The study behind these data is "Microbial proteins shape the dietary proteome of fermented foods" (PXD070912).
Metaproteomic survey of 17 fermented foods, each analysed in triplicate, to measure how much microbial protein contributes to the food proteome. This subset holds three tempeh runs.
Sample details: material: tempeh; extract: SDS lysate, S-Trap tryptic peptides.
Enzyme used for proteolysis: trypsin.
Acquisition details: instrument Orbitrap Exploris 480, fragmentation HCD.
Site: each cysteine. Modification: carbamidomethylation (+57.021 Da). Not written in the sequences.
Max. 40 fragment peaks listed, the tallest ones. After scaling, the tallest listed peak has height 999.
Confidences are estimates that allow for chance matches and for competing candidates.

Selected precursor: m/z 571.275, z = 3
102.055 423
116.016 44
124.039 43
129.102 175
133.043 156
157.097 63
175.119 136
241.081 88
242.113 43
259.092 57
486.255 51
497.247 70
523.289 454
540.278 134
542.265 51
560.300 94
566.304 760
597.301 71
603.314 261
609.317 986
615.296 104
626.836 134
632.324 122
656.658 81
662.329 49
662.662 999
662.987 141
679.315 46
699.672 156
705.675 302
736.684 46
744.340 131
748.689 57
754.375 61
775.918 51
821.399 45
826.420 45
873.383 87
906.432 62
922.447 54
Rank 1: SPGIYNSATADN[+0.9840]KTGSK
Reliability: medium
Other contenders: none close
Neutral mass: 1710.803 Da
Fragment ions: 821.399 (y8), 922.447 (y9 +T), 497.247 (y10²⁺ +A), 679.315 (y13²⁺ +YNS), 542.265 (y16³⁺ +PGI), 242.113 (b3 +SPG), 129.102 (y1-H2O), 157.097 (a2)